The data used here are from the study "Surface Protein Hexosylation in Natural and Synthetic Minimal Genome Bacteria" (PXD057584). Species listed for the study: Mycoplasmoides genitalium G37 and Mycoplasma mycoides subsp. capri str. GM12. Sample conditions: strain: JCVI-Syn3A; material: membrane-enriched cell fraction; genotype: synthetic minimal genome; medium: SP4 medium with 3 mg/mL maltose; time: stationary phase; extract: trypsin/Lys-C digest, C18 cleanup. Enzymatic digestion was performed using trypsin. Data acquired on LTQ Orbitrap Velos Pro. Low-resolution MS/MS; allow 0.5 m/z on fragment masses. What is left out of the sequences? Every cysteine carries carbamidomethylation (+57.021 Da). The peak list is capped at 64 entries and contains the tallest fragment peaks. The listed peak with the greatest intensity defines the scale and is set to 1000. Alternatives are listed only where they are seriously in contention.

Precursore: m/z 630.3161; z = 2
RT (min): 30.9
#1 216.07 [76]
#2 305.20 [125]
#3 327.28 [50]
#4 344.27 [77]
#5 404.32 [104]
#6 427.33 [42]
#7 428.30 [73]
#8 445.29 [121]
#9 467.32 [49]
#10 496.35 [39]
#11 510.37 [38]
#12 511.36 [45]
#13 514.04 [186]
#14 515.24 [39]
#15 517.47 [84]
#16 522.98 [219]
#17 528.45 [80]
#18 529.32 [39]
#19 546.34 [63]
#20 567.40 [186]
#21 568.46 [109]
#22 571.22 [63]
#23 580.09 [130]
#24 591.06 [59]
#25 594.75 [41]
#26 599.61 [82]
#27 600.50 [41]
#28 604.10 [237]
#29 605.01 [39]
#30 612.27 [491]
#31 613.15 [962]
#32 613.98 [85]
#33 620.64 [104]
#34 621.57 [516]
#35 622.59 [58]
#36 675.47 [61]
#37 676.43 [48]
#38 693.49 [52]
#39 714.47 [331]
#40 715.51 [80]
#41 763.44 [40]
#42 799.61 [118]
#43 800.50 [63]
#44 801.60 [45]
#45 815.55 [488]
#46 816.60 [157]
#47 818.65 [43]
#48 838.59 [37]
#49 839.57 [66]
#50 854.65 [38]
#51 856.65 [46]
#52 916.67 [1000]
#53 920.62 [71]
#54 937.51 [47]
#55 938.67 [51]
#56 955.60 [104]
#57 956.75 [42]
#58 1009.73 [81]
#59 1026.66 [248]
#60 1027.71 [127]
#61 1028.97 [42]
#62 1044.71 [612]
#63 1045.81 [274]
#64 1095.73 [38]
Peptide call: TNQTTFYVASK - 0.99
PTMs: none; Chemical formula: C56H86N14O19; Calculated monoisotopic mass: 1258.6194 Da; Precursor mass error: -1.4 ppm; Share of listed intensity explained: 59%; Bond coverage: 8 of 10; Protein match: DHHA1 domain protein (TS59_0170, A0AAE2JT28); Location: 168-178; Observed mass: 1258.618 Da; Residues whose order the peaks leave open: A9-K11
Fragment matches:
#1 216.07 [76] [?]
#2 305.20 [125] [y3+]
#3 327.28 [50] [b3-NH3+]
#4 344.27 [77] [b3+]
#5 404.32 [104] [y4+]
#6 427.33 [42] [b4-H2O+]
#7 428.30 [73] [b4-NH3+]
#8 445.29 [121] [b4+]
#9 467.32 [49] [?]
#10 496.35 [39] [?]
#11 510.37 [38] [?]
#12 511.36 [45] [?]
#13 514.04 [186] [y9-H2O++]
#14 515.24 [39] [?]
#15 517.47 [84] [?]
#16 522.98 [219] [y9++]
#17 528.45 [80] [?]
#18 529.32 [39] [?]
#19 546.34 [63] [b5+]
#20 567.40 [186] [y5+]
#21 568.46 [109] [?]
#22 571.22 [63] [?]
#23 580.09 [130] [y10++]
#24 591.06 [59] [?]
#25 594.75 [41] [?]
#26 599.61 [82] [?]
#27 600.50 [41] [?]
#28 604.10 [237] [?]
#29 605.01 [39] [?]
#30 612.27 [491] [?]
#31 613.15 [962] [?]
#32 613.98 [85] [?]
#33 620.64 [104] [?]
#34 621.57 [516] [precursor-H2O++]
#35 622.59 [58] [?]
#36 675.47 [61] [b6-H2O+]
#37 676.43 [48] [?]
#38 693.49 [52] [b6+]
#39 714.47 [331] [y6+]
#40 715.51 [80] [y6+ isotope]
#41 763.44 [40] [?]
#42 799.61 [118] [?]
#43 800.50 [63] [?]
#44 801.60 [45] [?]
#45 815.55 [488] [y7+]
#46 816.60 [157] [y7+ isotope]
#47 818.65 [43] [?]
#48 838.59 [37] [b7-H2O+]
#49 839.57 [66] [?]
#50 854.65 [38] [?]
#51 856.65 [46] [?]
#52 916.67 [1000] [y8+]
#53 920.62 [71] [?]
#54 937.51 [47] [b8-H2O+]
#55 938.67 [51] [?]
#56 955.60 [104] [b8+]
#57 956.75 [42] [b8+ isotope]
#58 1009.73 [81] [?]
#59 1026.66 [248] [b9+ or y9-H2O+]
#60 1027.71 [127] [?]
#61 1028.97 [42] [?]
#62 1044.71 [612] [y9+]
#63 1045.81 [274] [y9+ isotope]
#64 1095.73 [38] [b10-H2O+]